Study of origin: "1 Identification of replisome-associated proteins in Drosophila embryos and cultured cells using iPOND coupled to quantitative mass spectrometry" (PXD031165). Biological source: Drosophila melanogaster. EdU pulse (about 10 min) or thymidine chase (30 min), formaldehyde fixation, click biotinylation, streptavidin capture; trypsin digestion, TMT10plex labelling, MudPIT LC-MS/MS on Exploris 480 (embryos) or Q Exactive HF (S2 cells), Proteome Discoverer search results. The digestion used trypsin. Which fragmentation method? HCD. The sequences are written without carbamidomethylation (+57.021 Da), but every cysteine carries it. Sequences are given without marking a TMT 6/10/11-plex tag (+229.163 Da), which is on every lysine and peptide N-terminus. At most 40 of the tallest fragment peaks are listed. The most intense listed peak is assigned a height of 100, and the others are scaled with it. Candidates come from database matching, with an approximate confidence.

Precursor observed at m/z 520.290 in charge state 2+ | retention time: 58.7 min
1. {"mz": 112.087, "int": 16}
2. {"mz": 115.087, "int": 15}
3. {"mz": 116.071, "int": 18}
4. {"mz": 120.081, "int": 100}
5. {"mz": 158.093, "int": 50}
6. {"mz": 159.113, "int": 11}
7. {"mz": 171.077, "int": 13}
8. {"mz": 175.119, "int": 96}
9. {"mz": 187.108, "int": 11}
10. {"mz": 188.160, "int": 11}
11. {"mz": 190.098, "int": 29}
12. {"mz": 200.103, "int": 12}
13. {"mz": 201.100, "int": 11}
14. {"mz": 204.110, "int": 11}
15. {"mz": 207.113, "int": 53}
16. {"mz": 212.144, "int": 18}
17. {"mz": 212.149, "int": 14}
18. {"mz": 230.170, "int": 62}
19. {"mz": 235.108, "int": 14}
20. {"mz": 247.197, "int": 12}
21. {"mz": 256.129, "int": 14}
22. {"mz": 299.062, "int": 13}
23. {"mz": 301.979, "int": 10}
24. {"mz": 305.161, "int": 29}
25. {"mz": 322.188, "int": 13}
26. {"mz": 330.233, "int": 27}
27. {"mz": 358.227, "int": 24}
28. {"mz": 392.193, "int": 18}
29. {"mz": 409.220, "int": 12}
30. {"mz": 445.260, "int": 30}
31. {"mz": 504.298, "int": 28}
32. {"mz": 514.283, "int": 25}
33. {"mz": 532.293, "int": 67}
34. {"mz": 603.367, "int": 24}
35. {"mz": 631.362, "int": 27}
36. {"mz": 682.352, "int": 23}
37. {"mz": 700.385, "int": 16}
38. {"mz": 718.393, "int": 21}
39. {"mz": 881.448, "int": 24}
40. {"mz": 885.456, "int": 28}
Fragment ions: [(120.081, "Imm-F"), (175.119, "y(1)"), (532.293, "b(3)"), (230.170, "intact tag"), (207.113, "internal SF-CO"), (158.093, "y(1)-NH3"), (445.260, "b(2)"), (305.161, "y(2)-NH3"), (504.298, "a(3)"), (330.233, "a(1)"), (631.362, "b(4)"), (514.283, "b(3)-H2O"), (603.367, "a(4)"), (358.227, "b(1)"), (682.352, "y(6)"), (718.393, "b(5)"), (392.193, "y(3)-NH3"), (112.087, "Imm-R-NH3"), (700.385, "b(5)-H2O"), (235.108, "internal SF"), (322.188, "y(2)"), (409.220, "y(3)"), (159.113, "internal SV-CO"), (187.108, "internal SV")]
Sequence: QSSVSFR, probability 0.99
Mods: only the fixed ones
Chemical formula: C42[13C]4H75N12[15N]O14
Calculated monoisotopic mass: 1038.5661 Da
Protein: Keratin, type II cytoskeletal 5 (KRT5, P13647)
Position in protein: 4-10
Neutral mass: 1038.565 Da
Order not fixed by the main ion series: none